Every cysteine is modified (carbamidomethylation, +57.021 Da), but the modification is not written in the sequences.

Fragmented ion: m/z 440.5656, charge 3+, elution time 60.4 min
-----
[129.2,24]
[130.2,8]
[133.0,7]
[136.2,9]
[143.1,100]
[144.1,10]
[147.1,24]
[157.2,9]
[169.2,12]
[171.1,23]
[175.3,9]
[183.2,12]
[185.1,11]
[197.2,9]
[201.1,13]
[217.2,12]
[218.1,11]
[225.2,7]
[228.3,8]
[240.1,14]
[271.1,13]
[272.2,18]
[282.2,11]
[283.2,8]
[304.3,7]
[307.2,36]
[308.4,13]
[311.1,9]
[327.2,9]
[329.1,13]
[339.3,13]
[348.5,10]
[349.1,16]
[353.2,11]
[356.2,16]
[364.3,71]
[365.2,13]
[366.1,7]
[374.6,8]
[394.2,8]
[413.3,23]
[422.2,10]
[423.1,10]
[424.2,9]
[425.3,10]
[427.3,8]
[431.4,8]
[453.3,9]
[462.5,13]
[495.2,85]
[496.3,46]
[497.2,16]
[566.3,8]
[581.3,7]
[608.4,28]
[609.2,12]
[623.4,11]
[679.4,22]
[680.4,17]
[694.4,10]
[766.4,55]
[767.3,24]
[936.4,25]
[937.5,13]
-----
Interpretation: GLGGVGLSAIMGCK
Confidence in the match: 98%
Molecular formula: C55H98N16O17S2
Monoisotopic mass: 1318.6737 Da
Precursor error: +0.9 ppm
Matched intensity: 54%
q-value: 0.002
From protein: Alcohol dehydrogenase 1A (ADH1A, P07327)
Position in protein: 200-213
Species: Homo sapiens
Neutral mass: 1318.675 Da
Cleavage: one end was not made by the enzyme
Order taken from the database: G1-L2, G4-V5, G6-L7
Annotated peaks: 129.2: y1-H2O | 143.1: a2 | 147.1: y1 | 171.1: b2 | 228.3: b3 | 307.2: y2 | 364.3: y3 | 365.2: y3 M+1 | 374.6: y7-H2O²⁺ | 413.3: b10²⁺ or a6 | 431.4: y8-H2O²⁺ | 495.2: y4 | 608.4: y5 | 609.2: y5 M+1 | 679.4: y6 | 766.4: y7 | 767.3: y7 M+1 | 936.4: y9 | 937.5: y9 M+1

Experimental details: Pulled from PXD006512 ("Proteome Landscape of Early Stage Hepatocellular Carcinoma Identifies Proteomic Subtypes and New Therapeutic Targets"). Sample species: Homo sapiens. For digestion, trypsin was used. The mass spectrometer used was Orbitrap Fusion, with HCD as the fragmentation method. Fragment masses are of low resolution, good to about 0.5 m/z.